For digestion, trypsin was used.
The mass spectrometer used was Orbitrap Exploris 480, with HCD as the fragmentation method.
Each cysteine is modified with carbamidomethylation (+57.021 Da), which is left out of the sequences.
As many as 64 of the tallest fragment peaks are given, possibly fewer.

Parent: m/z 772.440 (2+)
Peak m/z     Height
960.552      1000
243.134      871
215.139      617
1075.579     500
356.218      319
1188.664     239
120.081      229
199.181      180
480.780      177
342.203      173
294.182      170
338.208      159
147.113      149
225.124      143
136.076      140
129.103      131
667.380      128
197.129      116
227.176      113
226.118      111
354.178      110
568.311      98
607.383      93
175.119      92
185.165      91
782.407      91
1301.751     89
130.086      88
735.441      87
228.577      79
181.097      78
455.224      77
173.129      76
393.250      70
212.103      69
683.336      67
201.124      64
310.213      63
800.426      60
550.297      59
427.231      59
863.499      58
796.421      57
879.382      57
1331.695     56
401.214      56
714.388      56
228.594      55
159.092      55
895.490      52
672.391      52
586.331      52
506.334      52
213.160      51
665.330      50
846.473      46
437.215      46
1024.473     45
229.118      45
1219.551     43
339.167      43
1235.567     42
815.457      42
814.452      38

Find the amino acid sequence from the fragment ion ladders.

Precursor neutral mass is 1542.865 Da (m/z 772.440, charge state 2+).

y ladder (C-terminus first), start = water + proton (19.018):
y1 147.113: +128.095 = K
y2 294.182: +147.069 = F
y3 393.250: +99.068 = V
y4 506.334: +113.084 = L/I
y5 607.383: +101.049 = T
y6 735.441: +128.058 = Q
y7 863.499: +128.058 = Q
y8 960.552: +97.053 = P
y9 1075.579: +115.027 = D
y10 1188.664: +113.085 = L/I
y11 1301.751: +113.087 = L/I
Step from the last y ion to MH+: 242.12 = a gap that fits E + L/I, or K + N (order open)

b ions: N-terminus first, starting mass one proton (1.007):
b2 243.134: +242.127 = a gap that fits E + L/I, or K + N (order open)
b3 356.218: +113.084 = L/I

What the steps support is {242.127}LLDPQQTLVFK; they leave the rest open. Any L could be I.

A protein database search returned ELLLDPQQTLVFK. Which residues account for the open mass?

242.127: EL, 242.127 by calculation
The whole peptide comes to 1542.866 Da, against 1542.865 measured.

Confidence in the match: confident, 99%
Marked peaks:
147.113: y1 +K
294.182: y2 +F
393.250: y3 +V
506.334: y4 +L
607.383: y5 +T
735.441: y6 +Q
863.499: y7 +Q
960.552: y8 +P
480.780: y8++
1075.579: y9 +D
1188.664: y10 +L
1301.751: y11 +L
243.134: b2 +EL
356.218: b3 +L
129.103: y1-H2O
130.086: y1-NH3
846.473: y7-NH3
225.124: b2-H2O
338.208: b3-H2O
215.139: a2
185.165: int LV-CO
199.181: int LL-CO
201.124: int LD-CO
213.160: int LV
226.118: int PQ
227.176: int LL
229.118: int LD
342.203: int LLD
354.178: int PQQ
455.224: int PQQT
568.311: int PQQTL
667.380: int PQQTLV
120.081: immonium F